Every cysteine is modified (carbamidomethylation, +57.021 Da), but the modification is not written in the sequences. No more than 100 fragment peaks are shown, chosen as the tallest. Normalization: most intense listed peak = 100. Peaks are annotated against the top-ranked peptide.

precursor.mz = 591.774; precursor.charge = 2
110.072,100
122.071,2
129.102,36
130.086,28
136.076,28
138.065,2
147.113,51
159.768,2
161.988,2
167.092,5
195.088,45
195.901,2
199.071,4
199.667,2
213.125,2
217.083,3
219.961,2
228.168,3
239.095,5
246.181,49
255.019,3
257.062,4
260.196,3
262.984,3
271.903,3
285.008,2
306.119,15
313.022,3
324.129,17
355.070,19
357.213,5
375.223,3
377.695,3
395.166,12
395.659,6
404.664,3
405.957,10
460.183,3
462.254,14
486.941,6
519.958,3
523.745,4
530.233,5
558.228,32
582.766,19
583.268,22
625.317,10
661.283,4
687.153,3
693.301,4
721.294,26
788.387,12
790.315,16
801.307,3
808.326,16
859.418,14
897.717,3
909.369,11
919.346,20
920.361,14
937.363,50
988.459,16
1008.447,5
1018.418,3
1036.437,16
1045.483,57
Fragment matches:
y1	147.11
y2	246.18
y3	375.22
y4	462.25
y5	625.32
y6	788.39
y7	859.42
y8	988.46
y9	1045.48
b2	195.09
b3	324.13
b4	395.17
b5	558.23
b6	721.29
b7	808.33
b7^2	404.66
b8	937.36
b9	1036.44
y1-H2O	129.10
y1-NH3	130.09
y2-H2O	228.17
y3-H2O	357.21
b3-H2O	306.12
b7-H2O	790.32
b7-H2O^2	395.66
b8-H2O^2	460.18
b9-H2O	1018.42
a2	167.09
a5	530.23
a6	693.30
a8	909.37
a9	1008.45
parent-H2O^2	582.77
int(SE-H2O)	199.07
int(SE)	217.08
imm H	110.07
imm Y	136.08
parent-H2O^2 isotope	583.27
Candidates, best first:
* HGEAYYSEVK (0.99)
Formula: C53H75N13O18
Explained intensity: 85%
Cleavages seen: 9 of 9
Species: Homo sapiens
Neutral mass: 1181.533 Da
Stretches of unproven order: none

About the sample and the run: Species sampled: Homo sapiens. The protease used was trypsin. How were the ions fragmented? By HCD.